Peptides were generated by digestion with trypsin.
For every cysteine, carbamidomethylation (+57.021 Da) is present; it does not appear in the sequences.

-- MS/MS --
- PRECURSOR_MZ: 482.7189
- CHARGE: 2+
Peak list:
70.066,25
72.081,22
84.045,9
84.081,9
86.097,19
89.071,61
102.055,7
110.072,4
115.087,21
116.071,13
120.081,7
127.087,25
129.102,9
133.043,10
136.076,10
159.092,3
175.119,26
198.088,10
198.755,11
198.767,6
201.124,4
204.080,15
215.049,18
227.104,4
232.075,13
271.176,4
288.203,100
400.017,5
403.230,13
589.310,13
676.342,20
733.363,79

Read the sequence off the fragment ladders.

The precursor at m/z 482.7189, charge 2+, has a neutral mass of 963.423 Da.

y ions, from the C-terminus, starting at water plus a proton (19.018):
y1 175.119: +156.101 = R
y2 288.203: +113.084 = L/I
y3 403.230: +115.027 = D
y4 589.310: +186.080 = W
y5 676.342: +87.032 = S
y6 733.363: +57.021 = G
Gap between the last y ion and the whole peptide (MH+): 231.07 = tentatively A + C(+57.02), order unknown

Partial sequence: (231.07 Da)GSWDLR. L stands for leucine or isoleucine, which have the same mass.

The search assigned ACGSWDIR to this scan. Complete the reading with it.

AC[+57.0215] accounts for the 231.07 gap (calc. 231.068).
Calculated mass 963.423 Da; observed 963.423 Da.

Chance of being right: 0.99
Fragment annotation: imm(L/I) (86.10), imm(C(cam)) (133.04), imm(W) (159.09), y1+ (175.12), a2+ (204.08), b2+ (232.08), y2-NH3+ (271.18), y2+ (288.20), y3+ (403.23), y4+ (589.31), y5+ (676.34), y6+ (733.36)